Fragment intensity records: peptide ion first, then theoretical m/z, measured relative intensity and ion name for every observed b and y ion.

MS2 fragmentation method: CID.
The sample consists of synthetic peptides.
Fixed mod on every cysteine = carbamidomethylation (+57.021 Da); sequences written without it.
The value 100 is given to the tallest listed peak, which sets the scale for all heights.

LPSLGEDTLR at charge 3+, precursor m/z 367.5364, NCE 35
• 144.605 — 1 <y2++>
• 175.119 — 25 <y1+>
• 195.129 — 3 <y3++>
• 211.144 — 58 <b2+>
• 252.642 — 8 <y4++>
• 288.203 — 8 <y2+>
• 298.176 — 16 <b3+>
• 317.164 — 3 <y5++>
• 345.674 — 4 <y6++>
• 389.251 — 9 <y3+>
• 402.217 — 3 <y7++>
• 411.260 — 77 <b4+>
• 445.733 — 2 <y8++>
• 468.282 — 100 <b5+>
• 494.259 — 3 <y9++>
• 504.278 — 10 <y4+>
• 597.324 — 41 <b6+>
• 633.320 — 1 <y5+>
• 712.351 — 2 <b7+>
• 813.399 — 1 <b8+>

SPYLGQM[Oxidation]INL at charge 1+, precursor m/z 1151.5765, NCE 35
• 348.155 — 3 <b3+>
• 359.229 — 1 <y3+>
• 461.239 — 4 <b4+>
• 506.264 — 4 <y4+>
• 518.261 — 3 <b5+>
• 634.323 — 6 <y5+>
• 646.320 — 22 <b6+>
• 691.344 — 11 <y6+>
• 793.355 — 34 <b7+>
• 804.428 — 40 <y7+>
• 906.439 — 100 <b8+>
• 967.492 — 38 <y8+>
• 1020.482 — 55 <b9+>
• 1064.544 — 5 <y9+>

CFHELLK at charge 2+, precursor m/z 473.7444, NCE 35
• 147.113 — 12 <y1+>
• 260.197 — 27 <y2+>
• 308.106 — 16 <b2+>
• 320.195 — 32 <y5++>
• 344.150 — 2 <b5++>
• 373.281 — 18 <y3+>
• 393.729 — 20 <y6++>
• 400.692 — 7 <b6++>
• 445.165 — 23 <b3+>
• 502.324 — 26 <y4+>
• 574.208 — 14 <b4+>
• 639.382 — 100 <y5+>
• 687.292 — 41 <b5+>
• 786.451 — 9 <y6+>
• 800.376 — 81 <b6+>

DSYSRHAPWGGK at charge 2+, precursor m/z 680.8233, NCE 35
• 203.066 — 1 <b2+>
• 204.134 — 1 <y2+>
• 261.156 — 11 <y3+>
• 308.166 — 1 <y6++>
• 366.130 — 1 <b3+>
• 373.664 — 1 <b6++>
• 376.696 — 1 <y7++>
• 409.183 — 3 <b7++>
• 447.235 — 8 <y4+>
• 453.162 — 1 <b4+>
• 454.746 — 1 <y8++>
• 457.709 — 3 <b8++>
• 498.262 — 5 <y9++>
• 544.288 — 81 <y5+>
• 550.749 — 7 <b9++>
• 579.260 — 21 <b10++>
• 579.794 — 21 <y10++>
• 607.771 — 15 <b11++>
• 609.263 — 16 <b5+>
• 615.325 — 21 <y6+>
• 623.310 — 66 <y11++>
• 746.322 — 19 <b6+>
• 752.384 — 10 <y7+>
• 817.359 — 100 <b7+>
• 908.485 — 2 <y8+>
• 914.411 — 5 <b8+>
• 995.517 — 3 <y9+>
• 1100.491 — 11 <b9+>
• 1157.512 — 5 <b10+>
• 1158.580 — 4 <y10+>
• 1214.534 — 3 <b11+>
• 1245.612 — 1 <y11+>

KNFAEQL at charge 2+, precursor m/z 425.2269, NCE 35
• 132.102 — 18 <y1+>
• 231.129 — 1 <b4++>
• 243.145 — 30 <b2+>
• 260.160 — 26 <y2+>
• 295.650 — 4 <b5++>
• 359.680 — 35 <b6++>
• 389.203 — 13 <y3+>
• 390.214 — 18 <b3+>
• 460.240 — 9 <y4+>
• 461.251 — 36 <b4+>
• 590.293 — 79 <b5+>
• 607.309 — 10 <y5+>
• 718.352 — 100 <b6+>
• 721.352 — 1 <y6+>

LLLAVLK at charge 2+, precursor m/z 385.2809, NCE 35
• 147.113 — 1 <y1+>
• 215.655 — 1 <y4++>
• 227.175 — 38 <b2+>
• 260.197 — 1 <y2+>
• 272.197 — 1 <y5++>
• 328.739 — 5 <y6++>
• 340.259 — 6 <b3+>
• 359.265 — 3 <y3+>
• 411.297 — 1 <b4+>
• 430.302 — 15 <y4+>
• 510.365 — 2 <b5+>
• 543.386 — 100 <y5+>
• 623.449 — 2 <b6+>
• 656.471 — 10 <y6+>

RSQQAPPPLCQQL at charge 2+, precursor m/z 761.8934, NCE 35
• 244.140 — 1 <b2+>
• 260.160 — 2 <y2+>
• 334.677 — 1 <b6++>
• 372.199 — 1 <b3+>
• 383.204 — 1 <b7++>
• 388.219 — 2 <y3+>
• 431.730 — 1 <b8++>
• 488.272 — 1 <b9++>
• 500.258 — 10 <b4+>
• 548.250 — 8 <y4+>
• 568.287 — 1 <b10++>
• 571.295 — 100 <b5+>
• 632.317 — 4 <b11++>
• 661.334 — 1 <y5+>
• 668.347 — 11 <b6+>
• 696.346 — 43 <b12++>
• 765.400 — 1 <b7+>
• 855.439 — 10 <y7+>
• 862.453 — 1 <b8+>
• 952.492 — 93 <y8+>
• 975.537 — 16 <b9+>
• 1023.529 — 9 <y9+>
• 1135.568 — 9 <b10+>
• 1151.588 — 1 <y10+>
• 1263.626 — 7 <b11+>
• 1279.646 — 1 <y11+>
• 1366.678 — 1 <y12+>
• 1391.685 — 1 <b12+>

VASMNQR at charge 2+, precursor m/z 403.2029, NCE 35
• 171.113 — 31 <b2+>
• 175.119 — 16 <y1+>
• 258.145 — 7 <b3+>
• 303.178 — 5 <y2+>
• 318.150 — 24 <y5++>
• 353.669 — 8 <y6++>
• 389.185 — 12 <b4+>
• 417.220 — 11 <y3+>
• 503.228 — 6 <b5+>
• 548.261 — 8 <y4+>
• 631.287 — 3 <b6+>
• 635.293 — 100 <y5+>
• 706.330 — 9 <y6+>

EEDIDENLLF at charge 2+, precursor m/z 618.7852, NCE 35
• 259.092 — 1 <b2+>
• 279.170 — 22 <y2+>
• 374.119 — 7 <b3+>
• 392.254 — 3 <y3+>
• 487.203 — 19 <b4+>
• 506.297 — 18 <y4+>
• 602.230 — 8 <b5+>
• 635.340 — 3 <y5+>
• 731.273 — 26 <b6+>
• 750.367 — 12 <y6+>
• 845.316 — 10 <b7+>
• 863.451 — 2 <y7+>
• 958.400 — 85 <b8+>
• 978.478 — 1 <y8+>
• 1071.484 — 100 <b9+>
• 1107.520 — 1 <y9+>

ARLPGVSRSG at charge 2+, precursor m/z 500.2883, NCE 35
• 163.071 — 2 <y2+>
• 228.146 — 27 <b2+>
• 248.156 — 1 <b5++>
• 253.140 — 1 <y5++>
• 319.172 — 1 <y3+>
• 330.177 — 21 <y7++>
• 341.206 — 17 <b7++>
• 341.230 — 17 <b3+>
• 386.719 — 7 <y8++>
• 406.204 — 8 <y4+>
• 419.256 — 56 <b8++>
• 438.282 — 1 <b4+>
• 462.772 — 19 <b9++>
• 464.770 — 7 <y9++>
• 495.304 — 2 <b5+>
• 505.273 — 2 <y5+>
• 562.294 — 13 <y6+>
• 594.372 — 31 <b6+>
• 659.347 — 100 <y7+>
• 681.404 — 11 <b7+>
• 772.431 — 55 <y8+>

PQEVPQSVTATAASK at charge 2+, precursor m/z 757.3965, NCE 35
• 226.119 — 5 <b2+>
• 234.145 — 1 <y2+>
• 305.182 — 1 <y3+>
• 325.179 — 1 <y7++>
• 355.161 — 17 <b3+>
• 374.714 — 1 <y8++>
• 376.219 — 1 <y4+>
• 418.230 — 1 <y9++>
• 454.230 — 31 <b4+>
• 477.267 — 1 <y5+>
• 482.259 — 1 <y10++>
• 530.785 — 2 <y11++>
• 548.304 — 2 <y6+>
• 551.282 — 1 <b5+>
• 580.320 — 1 <y12++>
• 649.352 — 6 <y7+>
• 679.341 — 1 <b6+>
• 708.870 — 1 <y14++>
• 748.420 — 9 <y8+>
• 766.373 — 1 <b7+>
• 835.452 — 3 <y9+>
• 865.441 — 2 <b8+>
• 963.511 — 1 <y10+>
• 966.489 — 1 <b9+>
• 1037.526 — 1 <b10+>
• 1060.563 — 100 <y11+>
• 1138.574 — 1 <b11+>
• 1159.632 — 8 <y12+>
• 1209.611 — 1 <b12+>
• 1280.648 — 1 <b13+>
• 1288.674 — 11 <y13+>
• 1367.680 — 1 <b14+>
• 1416.733 — 1 <y14+>

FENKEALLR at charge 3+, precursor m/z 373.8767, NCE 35
• 144.605 — 1 <y2++>
• 175.119 — 10 <y1+>
• 201.147 — 8 <y3++>
• 236.666 — 4 <y4++>
• 260.132 — 2 <b4++>
• 277.118 — 29 <b2+>
• 288.203 — 52 <y2+>
• 301.187 — 2 <y5++>
• 324.653 — 21 <b5++>
• 360.172 — 31 <b6++>
• 365.235 — 9 <y6++>
• 391.161 — 2 <b3+>
• 401.287 — 42 <y3+>
• 416.714 — 11 <b7++>
• 422.256 — 100 <y7++>
• 472.324 — 35 <y4+>
• 473.256 — 9 <b8++>
• 486.777 — 58 <y8++>
• 519.256 — 5 <b4+>
• 601.367 — 11 <y5+>
• 648.299 — 5 <b5+>
• 719.336 — 10 <b6+>
• 729.462 — 1 <y6+>
• 832.420 — 1 <b7+>